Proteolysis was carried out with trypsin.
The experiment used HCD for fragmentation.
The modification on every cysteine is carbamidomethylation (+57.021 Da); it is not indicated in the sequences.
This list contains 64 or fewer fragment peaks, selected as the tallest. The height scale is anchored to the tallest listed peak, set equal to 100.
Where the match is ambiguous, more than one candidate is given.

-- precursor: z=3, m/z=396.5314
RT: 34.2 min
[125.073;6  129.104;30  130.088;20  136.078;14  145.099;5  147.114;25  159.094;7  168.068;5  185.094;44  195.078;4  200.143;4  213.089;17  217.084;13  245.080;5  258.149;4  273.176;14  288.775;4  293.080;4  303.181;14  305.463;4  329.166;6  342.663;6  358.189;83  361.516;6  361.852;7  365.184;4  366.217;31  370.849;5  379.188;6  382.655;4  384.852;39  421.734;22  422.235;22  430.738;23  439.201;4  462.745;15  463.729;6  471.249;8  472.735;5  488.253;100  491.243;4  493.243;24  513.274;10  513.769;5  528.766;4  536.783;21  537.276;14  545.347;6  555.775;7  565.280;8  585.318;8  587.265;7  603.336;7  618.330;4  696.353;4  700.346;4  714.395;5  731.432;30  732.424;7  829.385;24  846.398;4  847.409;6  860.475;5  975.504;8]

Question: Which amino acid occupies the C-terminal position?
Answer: Lysine (K)

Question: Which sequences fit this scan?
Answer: DPDEWRLEK (0.99)

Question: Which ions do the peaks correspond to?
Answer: 488.253 y7 2+; 358.189 y8 3+; 185.094 a2; 366.217 y5 2+; 731.432 y5; 129.104 y1-H2O; 147.114 y1; 430.738 y6 2+; 422.235 y6-NH3 2+; 421.734 y6-H2O 2+; 536.783 y8 2+; 130.088 y1-NH3; 213.089 b2; 273.176 y4 2+; 217.084 int DE-CO; 975.504 y7; 585.318 int EWRL; 159.094 imm W; 587.265 int DEWR; 545.347 y4; 860.475 y6; 245.080 int DE; 714.395 y5-NH3; 195.078 b2-H2O; 258.149 y2-H2O